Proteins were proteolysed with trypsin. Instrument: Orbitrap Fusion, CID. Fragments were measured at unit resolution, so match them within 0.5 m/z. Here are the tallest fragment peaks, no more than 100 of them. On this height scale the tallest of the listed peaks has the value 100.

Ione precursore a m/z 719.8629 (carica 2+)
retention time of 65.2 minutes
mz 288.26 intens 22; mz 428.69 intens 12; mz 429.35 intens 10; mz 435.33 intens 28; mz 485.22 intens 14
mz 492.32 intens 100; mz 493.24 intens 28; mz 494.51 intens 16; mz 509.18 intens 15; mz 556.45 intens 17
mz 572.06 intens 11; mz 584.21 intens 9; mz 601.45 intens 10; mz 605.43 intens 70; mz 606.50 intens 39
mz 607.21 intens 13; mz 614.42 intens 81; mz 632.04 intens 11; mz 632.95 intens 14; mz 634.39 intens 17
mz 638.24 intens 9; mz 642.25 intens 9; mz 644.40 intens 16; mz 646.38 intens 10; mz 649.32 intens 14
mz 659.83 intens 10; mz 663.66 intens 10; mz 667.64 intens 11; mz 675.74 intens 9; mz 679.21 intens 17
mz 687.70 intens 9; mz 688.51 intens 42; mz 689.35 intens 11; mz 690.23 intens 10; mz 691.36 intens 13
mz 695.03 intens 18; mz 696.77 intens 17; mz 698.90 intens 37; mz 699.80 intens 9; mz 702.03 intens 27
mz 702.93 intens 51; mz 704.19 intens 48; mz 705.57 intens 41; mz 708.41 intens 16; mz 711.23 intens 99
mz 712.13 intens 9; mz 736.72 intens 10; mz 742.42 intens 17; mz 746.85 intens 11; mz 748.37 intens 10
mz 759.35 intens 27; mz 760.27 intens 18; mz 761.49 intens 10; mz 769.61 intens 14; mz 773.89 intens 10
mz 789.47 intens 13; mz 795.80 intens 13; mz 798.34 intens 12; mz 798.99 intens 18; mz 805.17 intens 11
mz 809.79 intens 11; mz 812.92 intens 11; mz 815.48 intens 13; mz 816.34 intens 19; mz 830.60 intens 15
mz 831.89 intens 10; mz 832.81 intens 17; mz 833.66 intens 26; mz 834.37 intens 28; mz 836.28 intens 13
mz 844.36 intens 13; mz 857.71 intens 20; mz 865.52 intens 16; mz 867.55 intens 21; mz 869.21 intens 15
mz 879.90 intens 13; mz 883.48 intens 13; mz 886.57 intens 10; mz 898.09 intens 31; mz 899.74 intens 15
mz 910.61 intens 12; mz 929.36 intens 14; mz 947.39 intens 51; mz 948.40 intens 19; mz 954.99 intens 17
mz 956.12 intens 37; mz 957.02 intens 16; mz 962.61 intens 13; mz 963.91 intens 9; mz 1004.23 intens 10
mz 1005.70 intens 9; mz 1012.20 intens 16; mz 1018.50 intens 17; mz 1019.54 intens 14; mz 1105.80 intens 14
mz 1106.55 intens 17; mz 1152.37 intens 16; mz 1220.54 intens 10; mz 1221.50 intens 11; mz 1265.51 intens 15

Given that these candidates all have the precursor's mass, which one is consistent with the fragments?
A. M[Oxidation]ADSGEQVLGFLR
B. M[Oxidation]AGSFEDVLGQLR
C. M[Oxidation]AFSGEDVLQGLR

Result: A, M[Oxidation]ADSGEQVLGFLR. The b and y ions that match come to 14 for A, 4 for B and 4 for C.

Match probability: 99%
Marked peaks:
288.26	y2 +LR
435.33	y3 +F
492.32	y4 +G
605.43	y5 +L
646.38	y12++
607.21	b6
834.37	b8 +QV
947.39	b9 +L
815.48	y7-NH3
816.34	b8-H2O
711.23	prec-H2O++
493.24	y4 isotope
948.40	b9 isotope